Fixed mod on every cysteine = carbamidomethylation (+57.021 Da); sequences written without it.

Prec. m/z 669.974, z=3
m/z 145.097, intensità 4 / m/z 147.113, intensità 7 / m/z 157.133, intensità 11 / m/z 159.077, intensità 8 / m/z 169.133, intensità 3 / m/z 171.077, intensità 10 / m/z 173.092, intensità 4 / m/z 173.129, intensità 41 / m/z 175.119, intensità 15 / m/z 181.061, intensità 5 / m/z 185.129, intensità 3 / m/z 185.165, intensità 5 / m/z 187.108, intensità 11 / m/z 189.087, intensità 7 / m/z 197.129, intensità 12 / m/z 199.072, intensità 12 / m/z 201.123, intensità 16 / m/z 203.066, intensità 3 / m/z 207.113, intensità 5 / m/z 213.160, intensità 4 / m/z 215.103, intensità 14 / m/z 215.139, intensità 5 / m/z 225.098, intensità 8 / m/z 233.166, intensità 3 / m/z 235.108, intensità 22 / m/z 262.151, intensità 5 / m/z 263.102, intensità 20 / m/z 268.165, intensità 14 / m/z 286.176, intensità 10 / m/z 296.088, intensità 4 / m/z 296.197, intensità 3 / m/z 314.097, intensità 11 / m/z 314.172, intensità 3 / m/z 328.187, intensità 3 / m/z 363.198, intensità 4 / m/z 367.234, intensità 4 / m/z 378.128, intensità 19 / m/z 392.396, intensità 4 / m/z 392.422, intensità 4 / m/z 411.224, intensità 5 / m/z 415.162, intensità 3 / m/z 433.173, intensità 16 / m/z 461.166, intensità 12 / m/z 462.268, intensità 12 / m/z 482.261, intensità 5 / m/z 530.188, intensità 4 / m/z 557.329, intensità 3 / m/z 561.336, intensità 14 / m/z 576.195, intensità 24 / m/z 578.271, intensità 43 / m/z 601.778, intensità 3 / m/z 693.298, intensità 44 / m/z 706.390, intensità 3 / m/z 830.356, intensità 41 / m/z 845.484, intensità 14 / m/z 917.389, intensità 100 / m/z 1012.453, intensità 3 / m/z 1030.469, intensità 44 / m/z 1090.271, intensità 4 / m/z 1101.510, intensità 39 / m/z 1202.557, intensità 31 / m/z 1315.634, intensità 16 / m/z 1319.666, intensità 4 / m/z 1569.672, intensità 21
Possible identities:
- ESDFDVLTALSHDMANSR 99%
Modified residues: none
Elemental formula: C83H130N24O32S
Calculated mass: 2006.9004 Da
Intensity explained: 78%
Backbone bonds with an ion: 9 of 17
Annotated peaks: 917.389 is y8, 1030.469 is y9, 693.298 is y6, 578.271 is y5, 173.129 is internal LS-CO, 830.356 is y7, 1101.510 is y10, 1202.557 is y11, 576.195 is b5-H2O, 235.108 is internal DF-CO, 263.102 is internal DF, 378.128 is internal DFD, 201.123 is internal LS, 175.119 is y1, 268.165 is internal LTA-H2O, 215.103 is internal DV, 197.129 is internal LT-H2O, 199.072 is b2-H2O, 461.166 is b4-H2O, 157.133 is internal AL-CO, 314.097 is b3-H2O, 187.108 is internal DV-CO, 286.176 is internal LTA, 225.098 is internal SH, 189.087 is a2, 215.139 is internal LT, 262.151 is y2, 185.165 is internal VL-CO, 145.097 is internal TA-CO, 213.160 is internal VL, 173.092 is internal TA, 203.066 is internal SD, 1012.453 is y9-H2O, 601.778 is y11++, 328.187 is internal DVL, 185.129 is internal AL

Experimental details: The sample was prepared from Schistosoma mansoni. Proteolysis was carried out with trypsin.